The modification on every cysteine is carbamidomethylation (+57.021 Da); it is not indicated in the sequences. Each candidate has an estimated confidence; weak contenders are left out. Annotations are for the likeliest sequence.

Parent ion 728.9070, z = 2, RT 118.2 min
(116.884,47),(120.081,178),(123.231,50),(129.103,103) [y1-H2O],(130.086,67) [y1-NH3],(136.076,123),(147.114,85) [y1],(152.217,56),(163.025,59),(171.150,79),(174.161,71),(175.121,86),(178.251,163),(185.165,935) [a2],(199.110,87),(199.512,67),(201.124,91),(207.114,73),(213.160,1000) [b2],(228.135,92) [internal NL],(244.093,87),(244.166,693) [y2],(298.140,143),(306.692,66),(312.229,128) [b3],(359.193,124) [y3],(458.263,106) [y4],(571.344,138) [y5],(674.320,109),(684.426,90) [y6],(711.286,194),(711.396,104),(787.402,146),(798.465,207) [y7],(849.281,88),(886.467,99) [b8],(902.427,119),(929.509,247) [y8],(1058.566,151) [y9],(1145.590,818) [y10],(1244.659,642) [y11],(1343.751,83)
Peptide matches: {"IVVSEMNLIVDPK": "99%"}
Mods: none; Formula: C65H113N15O20S; Mass error: -0.9 ppm; Matched intensity: 71%; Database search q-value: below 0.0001; Protein match: Zinc finger protein ztf-7 (ztf-7, Q20448); Taxon: Caenorhabditis elegans; Measured neutral mass: 1455.799 Da

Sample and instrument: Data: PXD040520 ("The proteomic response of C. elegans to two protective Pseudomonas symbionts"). Sample source (organism): Caenorhabditis elegans. The study asks how two protective Pseudomonas isolates from the natural C. elegans microbiota change the host proteome. Wild-type worms were raised on peptone-free medium plates with lawns of P. lurida MYb11, P. fluorescens MYb115 or the control E. coli OP50, and were harvested as young adults, with four biological replicates per diet. The sample: material: whole body; genotype: wild type; treatment: Escherichia coli OP50 (control); time: 12 h post L4 (young adult); medium: peptone-free medium plates. The sample was digested using trypsin. Precursors were fragmented using HCD; instrument: Orbitrap Fusion Lumos.